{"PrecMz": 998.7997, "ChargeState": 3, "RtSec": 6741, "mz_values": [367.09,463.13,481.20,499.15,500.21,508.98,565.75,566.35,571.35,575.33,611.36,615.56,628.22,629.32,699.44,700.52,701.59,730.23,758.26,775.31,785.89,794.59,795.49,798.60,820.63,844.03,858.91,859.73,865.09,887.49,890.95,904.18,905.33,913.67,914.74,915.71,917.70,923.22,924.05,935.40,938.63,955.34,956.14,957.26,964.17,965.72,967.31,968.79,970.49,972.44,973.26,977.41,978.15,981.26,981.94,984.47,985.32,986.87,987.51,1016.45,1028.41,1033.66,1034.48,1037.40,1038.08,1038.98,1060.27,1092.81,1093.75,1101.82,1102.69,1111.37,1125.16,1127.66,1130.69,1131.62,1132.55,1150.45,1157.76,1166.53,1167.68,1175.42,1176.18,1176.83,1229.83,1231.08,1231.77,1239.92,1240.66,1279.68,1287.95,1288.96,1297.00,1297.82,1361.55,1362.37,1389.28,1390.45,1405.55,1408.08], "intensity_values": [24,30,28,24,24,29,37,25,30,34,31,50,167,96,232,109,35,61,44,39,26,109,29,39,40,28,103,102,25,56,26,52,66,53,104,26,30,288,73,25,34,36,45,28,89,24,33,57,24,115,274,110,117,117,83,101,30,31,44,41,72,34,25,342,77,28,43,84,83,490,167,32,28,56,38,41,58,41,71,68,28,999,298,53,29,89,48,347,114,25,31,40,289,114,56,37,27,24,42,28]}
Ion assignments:
y5: 699.44
y6 +V: 798.60
y8 +SM: 1016.45
y9 +N: 1130.69
y10 +V: 1229.83
y13^2 +EQT: 794.59
y14^2 +E: 858.91
y15^2 +Q: 923.22
y16^2 +V: 972.44
y17^2 +E: 1037.40
y18^2 +E: 1101.82
y19^2 +F: 1175.42
y20^2 +E: 1239.92
y21^2 +N: 1297.00
b10: 1150.45
y18-H2O^2: 1092.81
b6-H2O: 628.22
b7-H2O: 775.31
y20-NH3^2 or y20-H2O^2: 1231.08
y5 13C: 700.52
ID: EGSENEFEEVQEEQTVNSMVPIWRK, probability 0.99
Precursor error: +2.0 ppm
Explained intensity: 47%
Bonds covered: 14 of 24
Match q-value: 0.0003
Protein: Chaperone protein HtpG (htpG, P46208)
Position in protein: 217-241
Organism: Bacillus subtilis

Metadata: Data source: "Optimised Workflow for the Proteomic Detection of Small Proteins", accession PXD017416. The biological source of the sample is Bacillus subtilis subsp. subtilis str. 168. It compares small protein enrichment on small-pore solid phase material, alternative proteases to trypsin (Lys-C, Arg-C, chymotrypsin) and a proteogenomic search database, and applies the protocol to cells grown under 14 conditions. Sample conditions: strain: 168 trp+; material: cells; extract: Lys-C digest; method: LTQ Orbitrap Elite, CID. The sample was digested using trypsin. Frag. method: CID. Fragments were measured at unit resolution, so match them within 0.5 m/z.